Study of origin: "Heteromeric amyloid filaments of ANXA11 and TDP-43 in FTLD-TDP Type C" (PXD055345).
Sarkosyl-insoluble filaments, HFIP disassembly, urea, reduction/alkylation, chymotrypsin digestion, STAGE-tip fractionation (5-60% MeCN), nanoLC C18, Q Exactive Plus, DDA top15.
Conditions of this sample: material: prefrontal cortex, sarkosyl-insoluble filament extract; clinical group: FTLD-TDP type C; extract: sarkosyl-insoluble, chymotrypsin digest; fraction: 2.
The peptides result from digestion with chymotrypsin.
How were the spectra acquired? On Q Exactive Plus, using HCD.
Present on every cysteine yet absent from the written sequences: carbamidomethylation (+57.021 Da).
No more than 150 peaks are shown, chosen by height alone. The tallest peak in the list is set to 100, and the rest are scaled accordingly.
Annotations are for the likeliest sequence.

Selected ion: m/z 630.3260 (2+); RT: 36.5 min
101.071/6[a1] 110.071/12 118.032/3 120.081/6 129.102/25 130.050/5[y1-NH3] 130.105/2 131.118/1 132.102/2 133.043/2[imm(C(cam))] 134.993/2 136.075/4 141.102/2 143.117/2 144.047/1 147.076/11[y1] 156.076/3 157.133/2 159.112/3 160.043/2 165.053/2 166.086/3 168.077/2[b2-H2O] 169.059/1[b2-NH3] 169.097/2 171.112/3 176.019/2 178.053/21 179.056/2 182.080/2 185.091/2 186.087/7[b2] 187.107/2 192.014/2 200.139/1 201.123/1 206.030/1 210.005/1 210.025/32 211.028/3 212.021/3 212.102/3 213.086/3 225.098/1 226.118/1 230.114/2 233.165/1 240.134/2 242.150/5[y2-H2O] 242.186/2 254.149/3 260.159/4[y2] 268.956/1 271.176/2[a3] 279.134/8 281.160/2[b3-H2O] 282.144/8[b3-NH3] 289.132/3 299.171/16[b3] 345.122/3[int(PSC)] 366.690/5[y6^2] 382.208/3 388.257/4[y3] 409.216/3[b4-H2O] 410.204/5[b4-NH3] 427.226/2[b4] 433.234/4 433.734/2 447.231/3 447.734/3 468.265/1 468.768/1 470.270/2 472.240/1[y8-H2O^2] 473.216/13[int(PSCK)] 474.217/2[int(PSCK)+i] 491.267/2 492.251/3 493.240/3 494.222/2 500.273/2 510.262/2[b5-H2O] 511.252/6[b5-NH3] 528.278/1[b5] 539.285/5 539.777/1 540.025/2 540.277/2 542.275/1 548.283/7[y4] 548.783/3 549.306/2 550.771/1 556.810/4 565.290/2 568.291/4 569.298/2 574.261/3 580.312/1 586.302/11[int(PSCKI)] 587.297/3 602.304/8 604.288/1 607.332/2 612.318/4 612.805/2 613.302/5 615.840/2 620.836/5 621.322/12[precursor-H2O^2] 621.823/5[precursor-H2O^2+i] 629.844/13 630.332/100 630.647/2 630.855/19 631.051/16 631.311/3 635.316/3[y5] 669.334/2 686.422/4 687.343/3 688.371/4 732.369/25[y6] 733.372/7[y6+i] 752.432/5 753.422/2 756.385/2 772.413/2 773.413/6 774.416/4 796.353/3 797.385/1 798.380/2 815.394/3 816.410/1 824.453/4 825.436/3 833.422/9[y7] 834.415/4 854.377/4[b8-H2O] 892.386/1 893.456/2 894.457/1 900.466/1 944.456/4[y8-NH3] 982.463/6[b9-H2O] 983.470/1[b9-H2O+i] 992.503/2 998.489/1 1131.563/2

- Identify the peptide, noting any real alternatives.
  QGLQTPSCKIQ, 99%

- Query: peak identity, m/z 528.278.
  At m/z 528.278: b5, corresponding to the first 5 residues (QGLQT), charge 1+.